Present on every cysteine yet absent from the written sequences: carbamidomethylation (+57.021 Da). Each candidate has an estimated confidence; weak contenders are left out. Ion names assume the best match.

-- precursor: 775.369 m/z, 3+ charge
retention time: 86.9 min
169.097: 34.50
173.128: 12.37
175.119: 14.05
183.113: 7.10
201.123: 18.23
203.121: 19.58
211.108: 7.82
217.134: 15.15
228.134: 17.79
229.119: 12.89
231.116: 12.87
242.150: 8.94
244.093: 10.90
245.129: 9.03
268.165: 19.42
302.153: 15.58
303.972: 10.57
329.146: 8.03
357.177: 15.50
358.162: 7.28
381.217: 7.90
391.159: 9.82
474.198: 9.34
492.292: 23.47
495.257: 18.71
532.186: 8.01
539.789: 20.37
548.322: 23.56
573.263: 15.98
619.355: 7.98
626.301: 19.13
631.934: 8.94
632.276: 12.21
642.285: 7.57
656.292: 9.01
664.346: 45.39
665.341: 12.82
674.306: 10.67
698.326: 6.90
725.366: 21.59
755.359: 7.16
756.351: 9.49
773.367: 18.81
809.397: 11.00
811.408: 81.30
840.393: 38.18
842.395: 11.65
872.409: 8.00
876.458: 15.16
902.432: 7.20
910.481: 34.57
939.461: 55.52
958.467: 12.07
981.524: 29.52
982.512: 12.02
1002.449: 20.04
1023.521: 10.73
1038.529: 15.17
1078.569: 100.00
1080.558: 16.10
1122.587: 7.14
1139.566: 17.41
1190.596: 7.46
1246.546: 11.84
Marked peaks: b2-NH3 (211.108); b2 (228.134); b3 (357.177); y3 (381.217); int NEF (391.159); y4 (495.257); b5-H2O (573.263); y5 (626.301); y6 (725.366); y7 (840.393); y8 (939.461); y9 (1038.529)
Best candidate: INEFSISSFCTVVDVMNFSK
Confidence: high, 99%
Molecular formula: C103H158N24O33S2
Calculated monoisotopic mass: 2323.0865 Da
Matched intensity: 21%
Bonds covered: 9 of 19
Source protein: Fibromodulin (Fmod, P50608)
Position in protein: 325-344
Species: Mus musculus
Order not fixed by the main ion series: I1-N2, F4-T11, F18-K20

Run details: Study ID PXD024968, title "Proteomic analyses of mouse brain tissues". Organism(s): Mus musculus. Protease: trypsin. Peptides were fragmented with HCD and the spectra were recorded on Q Exactive HF.